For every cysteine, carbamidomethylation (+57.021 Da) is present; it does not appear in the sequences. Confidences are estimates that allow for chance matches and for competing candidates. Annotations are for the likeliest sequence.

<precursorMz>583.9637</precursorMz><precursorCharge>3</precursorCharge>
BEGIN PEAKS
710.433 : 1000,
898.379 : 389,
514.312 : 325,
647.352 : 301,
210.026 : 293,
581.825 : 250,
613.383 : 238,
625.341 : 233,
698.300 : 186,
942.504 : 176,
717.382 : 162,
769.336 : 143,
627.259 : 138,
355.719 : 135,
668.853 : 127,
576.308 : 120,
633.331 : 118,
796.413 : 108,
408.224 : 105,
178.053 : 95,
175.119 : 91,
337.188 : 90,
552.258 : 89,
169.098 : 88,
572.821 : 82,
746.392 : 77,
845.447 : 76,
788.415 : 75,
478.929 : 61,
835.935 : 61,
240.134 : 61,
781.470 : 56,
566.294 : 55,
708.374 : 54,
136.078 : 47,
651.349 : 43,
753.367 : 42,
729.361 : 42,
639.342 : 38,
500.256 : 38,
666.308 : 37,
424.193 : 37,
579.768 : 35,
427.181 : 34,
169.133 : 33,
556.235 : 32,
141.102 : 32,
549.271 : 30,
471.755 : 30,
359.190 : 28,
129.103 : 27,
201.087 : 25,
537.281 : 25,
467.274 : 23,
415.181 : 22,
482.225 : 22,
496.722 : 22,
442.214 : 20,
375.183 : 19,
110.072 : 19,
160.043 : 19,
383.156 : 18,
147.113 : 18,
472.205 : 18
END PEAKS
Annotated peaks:
y(1)-H2O 129.103
a(2) 141.102
y(1) 147.113
b(2) 169.098
AE internal 201.087
b(3) 240.134
y(7)(2+) 355.719
PAEE internal 427.181
PVGGR internal 467.274
y(5) 514.312
y(6) 613.383
b(6) 627.259
b(7) 698.300
y(7) 710.433
b(8) 769.336
y(8) 781.470
b(9) 898.379
First choice: APAEEEAAEAAPVGGRPK
Certainty: confident
Next best: none close
Formula: C74H120N22O27 | Precursor error: -0.0 ppm | Matched intensity: 45% | Backbone bonds with an ion: 11 of 17 | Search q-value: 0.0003 | Measured neutral mass: 1748.869 Da

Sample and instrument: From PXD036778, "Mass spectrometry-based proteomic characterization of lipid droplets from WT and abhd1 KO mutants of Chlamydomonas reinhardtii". In terms of species, the sample is from Chlamydomonas reinhardtii. Lipid droplets were isolated from nitrogen-starved Chlamydomonas reinhardtii wild type and two abhd1 insertional knockout mutants. Label-free proteomics compares the LD protein composition between the mutants and wild type, with three replicates each. The protease used was trypsin. Spectrometer: Q Exactive HF.